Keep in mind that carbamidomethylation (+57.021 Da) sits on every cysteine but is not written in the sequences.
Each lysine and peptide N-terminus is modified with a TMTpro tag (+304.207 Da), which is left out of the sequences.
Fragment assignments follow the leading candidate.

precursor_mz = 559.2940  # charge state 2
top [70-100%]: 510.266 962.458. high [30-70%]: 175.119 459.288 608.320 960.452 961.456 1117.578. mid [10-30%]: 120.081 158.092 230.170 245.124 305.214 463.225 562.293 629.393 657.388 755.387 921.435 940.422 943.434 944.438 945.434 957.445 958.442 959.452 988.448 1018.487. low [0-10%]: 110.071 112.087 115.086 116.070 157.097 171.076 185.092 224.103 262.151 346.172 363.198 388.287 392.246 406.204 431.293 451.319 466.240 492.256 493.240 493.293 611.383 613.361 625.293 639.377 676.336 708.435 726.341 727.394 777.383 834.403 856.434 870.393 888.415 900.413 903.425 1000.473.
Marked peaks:
175.119 y1 +R
262.151 y2 +S
363.198 y3 +T
510.266 y4 +F
625.293 y5 +D
726.341 y6 +T
392.246 b1 +S
493.293 b2 +T
608.320 b3 +D
755.387 b4 +F
856.434 b5 +T
158.092 y1-17
245.124 y2-17
346.172 y3-17
492.256 y4-18
493.240 y4-17
727.394 a4
1117.578 precursor
112.087 R-17 immonium
120.081 F immonium
305.214 tag ion
What it could be:
- STDFTSR | secure, 99%
PTMs: only the fixed ones | Chemical formula: C41[13C]7H77N11[15N]2O17 | Precursor error: -0.1 ppm | From protein: ATP-dependent RNA helicase DHX15 (Dhx15, O35286) | Protein's organism: Mus musculus | Measured neutral mass: 1116.573 Da | Order not fixed by the main ion series: none

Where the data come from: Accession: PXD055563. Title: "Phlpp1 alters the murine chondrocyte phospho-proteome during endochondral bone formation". The specimen is from Mus musculus. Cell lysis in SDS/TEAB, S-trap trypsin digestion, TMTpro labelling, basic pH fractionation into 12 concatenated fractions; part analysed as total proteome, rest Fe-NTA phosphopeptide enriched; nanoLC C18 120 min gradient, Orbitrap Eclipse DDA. Conditions of this sample: material: chondrocytes; extract: total protein (unenriched); fraction: 09. Proteins were cut into peptides with trypsin.